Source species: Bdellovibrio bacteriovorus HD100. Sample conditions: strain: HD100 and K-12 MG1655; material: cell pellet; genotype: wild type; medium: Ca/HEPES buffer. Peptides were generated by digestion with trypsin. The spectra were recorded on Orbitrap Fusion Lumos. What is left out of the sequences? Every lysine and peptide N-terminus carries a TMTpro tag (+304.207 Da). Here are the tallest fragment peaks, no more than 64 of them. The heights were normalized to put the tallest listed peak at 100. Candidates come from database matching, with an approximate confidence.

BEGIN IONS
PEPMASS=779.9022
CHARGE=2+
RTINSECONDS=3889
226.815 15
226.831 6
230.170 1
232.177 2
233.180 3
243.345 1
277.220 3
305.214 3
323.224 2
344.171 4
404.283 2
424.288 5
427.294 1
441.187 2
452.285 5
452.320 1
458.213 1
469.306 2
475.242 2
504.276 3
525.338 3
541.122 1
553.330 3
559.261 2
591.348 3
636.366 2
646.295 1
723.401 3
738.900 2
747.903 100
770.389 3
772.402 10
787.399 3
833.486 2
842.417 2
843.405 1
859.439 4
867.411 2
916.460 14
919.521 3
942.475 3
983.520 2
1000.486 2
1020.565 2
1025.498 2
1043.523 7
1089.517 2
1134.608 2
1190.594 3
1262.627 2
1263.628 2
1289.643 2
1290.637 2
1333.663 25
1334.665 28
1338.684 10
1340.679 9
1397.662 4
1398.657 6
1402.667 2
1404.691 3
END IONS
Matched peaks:
  305.21 intact tag
  344.17 y2-NH3
  424.29 a1
  452.29 b1
  458.21 y3-NH3
  475.24 y3
  525.34 a2
  553.33 b2
  559.26 y4-NH3
  636.37 b3-CH4SO
  723.40 b4-CH4SO
  747.90 prec-CH4SO^2
  772.40 y6
  787.40 b4
  842.42 y7-NH3
  859.44 y7
  919.52 b6-CH4SO
  942.48 y8-CH4SO
  983.52 b6
  1020.57 b7-CH4SO
  1043.52 y9-CH4SO
  1089.52 y9-H2O
  1134.61 b8-CH4SO
Leading candidate: FTM(+15.99)SPVTNWR
Conf.: 90%
Molecular formula: C64[13C]7H108N16[15N]2O19S
Theoretical neutral mass: 1557.7934 Da
Precursor mass error: -2.3 ppm
Share of listed intensity explained: 49%
Measured neutral mass: 1557.790 Da
Residues the ladder does not order: P5-V6, N8-R10